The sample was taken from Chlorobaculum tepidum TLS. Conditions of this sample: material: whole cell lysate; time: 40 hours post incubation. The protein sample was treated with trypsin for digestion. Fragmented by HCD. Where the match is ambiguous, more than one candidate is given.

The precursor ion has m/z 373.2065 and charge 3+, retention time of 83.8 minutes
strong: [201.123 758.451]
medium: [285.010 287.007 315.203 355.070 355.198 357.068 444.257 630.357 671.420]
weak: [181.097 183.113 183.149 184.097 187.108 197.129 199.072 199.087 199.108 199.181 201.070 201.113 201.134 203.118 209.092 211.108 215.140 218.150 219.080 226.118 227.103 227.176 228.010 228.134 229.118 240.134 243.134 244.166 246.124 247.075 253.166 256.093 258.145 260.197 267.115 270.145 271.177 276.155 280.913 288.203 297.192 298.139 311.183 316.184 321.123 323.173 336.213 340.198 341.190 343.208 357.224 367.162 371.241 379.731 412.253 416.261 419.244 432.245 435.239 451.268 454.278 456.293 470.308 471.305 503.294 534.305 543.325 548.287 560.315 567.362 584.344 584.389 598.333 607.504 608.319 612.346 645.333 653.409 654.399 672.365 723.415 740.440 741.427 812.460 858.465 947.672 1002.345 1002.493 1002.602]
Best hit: MDLSSLRPAK [very high, 99%]
Formula: C47H84N14O15S | Calculated mass: 1116.5961 Da | Precursor error: +1.4 ppm | Share of listed intensity explained: 47% | Cleavages seen: 7 of 9 | Protein: Large ribosomal subunit protein uL15 (rplO, Q8KAJ0) | Residues whose order the peaks leave open: M1-D2, A9-K10
Assignments:
| m/z | ion |
|---|---|
| 201.123 | y2-NH3 |
| 218.150 | y2 |
| 219.080 | a2 |
| 229.118 | internal DL |
| 247.075 | b2 |
| 297.192 | y3-H2O |
| 315.203 | y3 |
| 336.213 | y6^2+ |
| 357.224 | internal SLR |
| 379.731 | y7^2+ |
| 444.257 | internal SSLR |
| 454.278 | y4-NH3 |
| 471.305 | y4 |
| 567.362 | y5-NH3 |
| 584.389 | y5 |
| 653.409 | y6-H2O |
| 654.399 | y6-NH3 |
| 671.420 | y6 |
| 740.440 | y7-H2O |
| 741.427 | y7-NH3 |
| 758.451 | y7 |